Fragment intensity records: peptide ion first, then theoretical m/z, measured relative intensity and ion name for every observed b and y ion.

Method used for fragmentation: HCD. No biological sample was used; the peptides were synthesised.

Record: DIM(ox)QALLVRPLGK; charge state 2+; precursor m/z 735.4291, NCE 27
(204.134,166) (y(2));(229.118,250) (b(2));(376.154,500) (b(3));(414.271,500) (y(4));(504.212,250) (b(4));(570.372,916) (y(5));(575.249,749) (b(5));(621.374,999) (y(11)(2+))
(669.441,749) (y(6));(677.916,250) (y(12)(2+));(688.333,333) (b(6));(782.525,916) (y(7));(801.417,166) (b(7));(895.609,916) (y(8));(900.486,83) (b(8));(966.646,583) (y(9))
(1056.587,250) (b(9));(1094.704,500) (y(10))

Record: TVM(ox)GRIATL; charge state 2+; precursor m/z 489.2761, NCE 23
(132.102,969) (y(1));(201.123,380) (b(2));(233.150,160) (y(2));(304.187,10) (y(3));(348.159,40) (b(3));(373.205,50) (b(7)(2+));(389.218,150) (y(7)(2+));(423.729,130) (b(8)(2+))
(438.752,100) (y(8)(2+));(561.281,30) (b(5));(630.393,200) (y(6));(674.365,40) (b(6));(745.403,190) (b(7));(777.429,999) (y(7));(876.497,10) (y(8))

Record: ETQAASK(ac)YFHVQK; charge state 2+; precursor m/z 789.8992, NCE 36
(147.113,310) (y(1));(231.098,60) (b(2));(275.171,490) (y(2));(359.156,300) (b(3));(374.240,470) (y(3));(430.193,280) (b(4));(511.299,999) (y(4));(658.367,709) (y(5))
(821.430,749) (y(6));(991.536,270) (y(7));(1078.568,939) (y(8));(1149.605,779) (y(9));(1220.642,609) (y(10))

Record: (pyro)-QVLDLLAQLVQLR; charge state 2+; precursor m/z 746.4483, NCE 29
(175.119,120) (y(1));(288.203,160) (y(2));(324.192,120) (b(3));(416.262,390) (y(3));(439.219,999) (b(4));(470.801,10) (y(8)(2+));(515.330,360) (y(4));(527.343,10) (y(9)(2+))
(552.303,689) (b(5));(628.414,270) (y(5));(665.387,310) (b(6));(736.424,150) (b(7));(756.473,420) (y(6));(827.510,949) (y(7));(864.483,30) (b(8));(940.594,420) (y(8))
(977.567,100) (b(9));(1053.678,60) (y(9));(1168.705,30) (y(10))

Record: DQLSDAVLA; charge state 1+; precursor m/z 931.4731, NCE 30
(203.139,50) (y(2));(244.093,999) (b(2));(357.177,470) (b(3));(444.209,180) (b(4));(559.236,180) (b(5));(630.273,649) (b(6));(729.341,350) (b(7));(842.425,40) (b(8))

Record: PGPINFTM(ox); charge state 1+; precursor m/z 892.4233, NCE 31
(155.081,291) (b(2));(166.053,493) (y(1));(252.134,367) (b(3));(267.101,430) (y(2));(365.218,999) (b(4));(479.261,708) (b(5));(528.212,228) (y(4));(626.330,708) (b(6))
(727.377,354) (b(7));(738.349,341) (y(6));(795.371,152) (y(7))

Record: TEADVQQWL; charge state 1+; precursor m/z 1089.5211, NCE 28
(231.098,370) (b(2));(318.181,360) (y(2));(417.162,759) (b(4));(446.240,120) (y(3));(516.230,789) (b(5));(574.298,220) (y(4));(644.289,629) (b(6));(772.347,999) (b(7))
(958.427,509) (b(8))

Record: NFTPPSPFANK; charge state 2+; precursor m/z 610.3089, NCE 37
(147.113,70) (y(1));(261.156,130) (y(2));(262.119,609) (b(2));(288.661,20) (y(5)(2+));(332.193,140) (y(3));(363.166,200) (b(3));(380.703,60) (y(7)(2+));(429.229,280) (y(8)(2+))
(479.261,60) (y(4));(576.314,629) (y(5));(663.346,170) (y(6));(760.399,490) (y(7));(857.452,999) (y(8));(958.499,100) (y(9));(1105.568,10) (y(10))

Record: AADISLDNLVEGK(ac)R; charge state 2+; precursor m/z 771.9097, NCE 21
(143.081,20) (b(2));(175.119,180) (y(1));(258.108,300) (b(3));(345.224,50) (y(2));(371.193,240) (b(4));(402.246,460) (y(3));(458.225,210) (b(5));(531.289,689) (y(4))
(543.301,20) (y(9)(2+));(571.309,120) (b(6));(586.817,50) (y(10)(2+));(630.357,589) (y(5));(643.359,160) (y(11)(2+));(686.336,120) (b(7));(700.873,120) (y(12)(2+));(736.391,10) (y(13)(2+))
(743.441,190) (y(6));(800.378,110) (b(8));(857.484,310) (y(7));(913.463,290) (b(9));(972.511,699) (y(8));(1012.531,230) (b(10));(1085.595,400) (y(9));(1141.573,190) (b(11))
(1172.627,999) (y(10));(1198.595,10) (b(12));(1285.711,50) (y(11));(1368.701,110) (b(13));(1400.738,20) (y(12))

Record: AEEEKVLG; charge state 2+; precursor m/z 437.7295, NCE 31
(189.123,390) (y(2));(201.087,999) (b(2));(288.192,60) (y(3));(330.130,100) (b(3));(416.287,300) (y(4));(459.172,120) (b(4));(545.329,180) (y(5));(587.267,170) (b(5))
(674.372,320) (y(6));(686.336,549) (b(6));(803.415,70) (y(7))